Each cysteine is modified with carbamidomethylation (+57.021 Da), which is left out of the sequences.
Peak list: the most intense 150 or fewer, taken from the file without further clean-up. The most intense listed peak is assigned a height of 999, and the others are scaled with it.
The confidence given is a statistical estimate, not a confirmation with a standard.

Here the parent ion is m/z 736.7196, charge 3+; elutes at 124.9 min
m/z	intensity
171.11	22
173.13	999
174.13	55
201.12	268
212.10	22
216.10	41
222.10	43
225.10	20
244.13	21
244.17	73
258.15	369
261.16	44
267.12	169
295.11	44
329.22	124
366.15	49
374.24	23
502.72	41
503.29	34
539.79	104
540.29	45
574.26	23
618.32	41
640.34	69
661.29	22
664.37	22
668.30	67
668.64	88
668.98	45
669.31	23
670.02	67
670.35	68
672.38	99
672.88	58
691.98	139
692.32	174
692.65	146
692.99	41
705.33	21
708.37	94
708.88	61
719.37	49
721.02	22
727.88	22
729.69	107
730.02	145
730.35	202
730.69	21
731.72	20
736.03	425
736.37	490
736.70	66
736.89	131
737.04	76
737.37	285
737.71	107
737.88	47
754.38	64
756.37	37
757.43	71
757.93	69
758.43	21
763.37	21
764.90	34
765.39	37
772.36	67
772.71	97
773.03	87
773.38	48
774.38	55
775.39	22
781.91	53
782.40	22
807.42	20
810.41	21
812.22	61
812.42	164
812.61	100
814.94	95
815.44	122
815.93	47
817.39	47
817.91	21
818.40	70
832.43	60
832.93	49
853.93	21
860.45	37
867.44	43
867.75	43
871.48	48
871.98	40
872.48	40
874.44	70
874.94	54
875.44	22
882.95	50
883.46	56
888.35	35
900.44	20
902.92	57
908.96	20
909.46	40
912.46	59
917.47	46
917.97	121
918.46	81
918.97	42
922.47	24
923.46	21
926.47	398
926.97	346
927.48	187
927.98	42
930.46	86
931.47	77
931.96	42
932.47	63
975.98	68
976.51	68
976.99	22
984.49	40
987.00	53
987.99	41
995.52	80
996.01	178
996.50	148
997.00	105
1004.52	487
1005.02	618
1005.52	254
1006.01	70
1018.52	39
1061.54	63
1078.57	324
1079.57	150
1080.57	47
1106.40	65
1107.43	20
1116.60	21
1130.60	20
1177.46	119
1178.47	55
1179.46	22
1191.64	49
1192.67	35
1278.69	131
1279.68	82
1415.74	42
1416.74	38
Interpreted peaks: y2 261.16, y3 374.24, y4 503.29, y5 640.34, y6 754.38, y9 1078.57, y9²⁺ 539.79, y10 1191.64, y11 1278.69, y12 1415.74, y12²⁺ 708.37, y13²⁺ 781.91, y14²⁺ 832.43, y15²⁺ 882.95, y16²⁺ 926.47, y18²⁺ 1004.52, b2 201.12, b3 258.15, b9 930.46, b11 1130.60, b14²⁺ 727.88, b17²⁺ 917.97, y2-NH3 244.13, y9-NH3 1061.54, y15-NH3²⁺ 874.44, y16-H2O²⁺ 917.47, y18-H2O²⁺ 995.52, y18-NH3²⁺ 996.01, b8-H2O 775.39, b9-H2O 912.46, b14-NH3²⁺ 719.37, b17-H2O²⁺ 908.96, b17-NH3²⁺ 909.46, a2 173.13, int(LG) 171.11, int(PN) 212.10, int(HS) 225.10, int(PNLNHE) 705.33, a2+i 174.13, y9²⁺+i 540.29, y12²⁺+i 708.88, y14²⁺+i 832.93, y15-NH3²⁺+i 874.94, y15-NH3²⁺+2i 875.44, y15²⁺+i 883.46, b17²⁺+i 918.46, b17²⁺+2i 918.97, y16²⁺+i 926.97, y16²⁺+2i 927.48, y16²⁺+3i 927.98, b9+i 931.47, b9+2i 932.47, y18-NH3²⁺+i 996.50, y18-NH3²⁺+2i 997.00, y18²⁺+i 1005.02, y18²⁺+2i 1005.52, y18²⁺+3i 1006.01, y9+i 1079.57, y9+2i 1080.57, y12+i 1416.74
Proposed peptide: SLGVSTTFHSLPNLNHELNK
How sure: high
Precursor mass error: +1.6 ppm; Backbone bonds with an ion: 15 of 19; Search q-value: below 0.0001; Protein match: Lysophospholipase-like protein 1 (Lyplal1, Q3UFF7); Organism: Mus musculus

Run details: Organism of origin: Mus musculus. Experimental condition: material: primary hepatocytes; genotype: liver-specific Cluh knockout. The peptides result from digestion with trypsin. Fragmentation: HCD; instrument: Q Exactive.